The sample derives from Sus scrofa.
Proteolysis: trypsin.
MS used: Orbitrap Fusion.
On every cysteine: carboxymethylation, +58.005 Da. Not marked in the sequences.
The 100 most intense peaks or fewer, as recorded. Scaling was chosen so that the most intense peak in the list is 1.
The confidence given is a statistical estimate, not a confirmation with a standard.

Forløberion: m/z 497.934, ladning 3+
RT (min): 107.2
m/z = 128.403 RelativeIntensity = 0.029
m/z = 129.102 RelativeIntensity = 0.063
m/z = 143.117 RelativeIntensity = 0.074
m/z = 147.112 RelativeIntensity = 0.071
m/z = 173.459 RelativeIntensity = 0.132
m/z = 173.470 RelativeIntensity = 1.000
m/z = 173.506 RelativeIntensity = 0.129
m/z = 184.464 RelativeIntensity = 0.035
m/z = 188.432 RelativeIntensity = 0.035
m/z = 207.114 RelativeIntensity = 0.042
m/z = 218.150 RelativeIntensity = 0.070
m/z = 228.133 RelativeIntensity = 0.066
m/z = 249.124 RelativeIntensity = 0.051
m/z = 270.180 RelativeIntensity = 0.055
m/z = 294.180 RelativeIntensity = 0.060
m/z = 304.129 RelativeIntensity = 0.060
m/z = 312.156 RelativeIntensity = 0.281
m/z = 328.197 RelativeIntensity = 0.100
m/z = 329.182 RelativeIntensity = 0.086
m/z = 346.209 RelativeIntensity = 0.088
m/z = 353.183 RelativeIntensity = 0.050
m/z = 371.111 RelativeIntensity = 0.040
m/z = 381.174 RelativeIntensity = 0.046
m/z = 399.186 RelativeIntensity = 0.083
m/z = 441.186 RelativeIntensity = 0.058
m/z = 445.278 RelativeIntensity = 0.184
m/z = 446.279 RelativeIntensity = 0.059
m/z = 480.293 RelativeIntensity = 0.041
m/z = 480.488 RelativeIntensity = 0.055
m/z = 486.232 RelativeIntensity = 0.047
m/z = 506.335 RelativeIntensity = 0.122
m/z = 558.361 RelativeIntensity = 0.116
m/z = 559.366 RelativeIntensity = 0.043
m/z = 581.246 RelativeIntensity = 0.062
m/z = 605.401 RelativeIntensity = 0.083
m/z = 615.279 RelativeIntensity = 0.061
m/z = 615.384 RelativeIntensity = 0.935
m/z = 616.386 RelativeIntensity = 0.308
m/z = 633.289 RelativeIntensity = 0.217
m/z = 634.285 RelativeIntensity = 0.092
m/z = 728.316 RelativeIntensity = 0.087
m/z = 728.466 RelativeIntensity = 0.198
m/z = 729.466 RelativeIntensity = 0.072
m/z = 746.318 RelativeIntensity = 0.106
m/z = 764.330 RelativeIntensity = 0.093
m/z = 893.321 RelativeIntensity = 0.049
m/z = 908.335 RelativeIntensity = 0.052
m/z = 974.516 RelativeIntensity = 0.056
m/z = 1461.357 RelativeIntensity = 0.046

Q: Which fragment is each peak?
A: y1 +K (147.112), y2 +A (218.150), y3 +Q (346.209), y4 +V (445.278), y5 +L (558.361), y6 +G (615.384), y7 +L (728.466), b6 (633.289), b7 +M (764.330), y1-H2O (129.102), y3-H2O (328.197), y3-NH3 (329.182), b3-H2O (304.129), b6-H2O (615.279), b7-H2O (746.318), a2 (207.114), int. VQ (228.133), int. GLV (270.180), int. PVD (312.156), int. SPVD (399.186), y4 M+1 (446.279), y5 M+1 (559.366), y6 M+1 (616.386), y7 M+1 (729.466)

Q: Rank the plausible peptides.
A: FSSPVDMLGLVQAK
Confidence in the match: 99%

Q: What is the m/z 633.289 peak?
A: Identity of m/z 633.289: b6 - the first 6 residues (FSSPVD), charge 1+.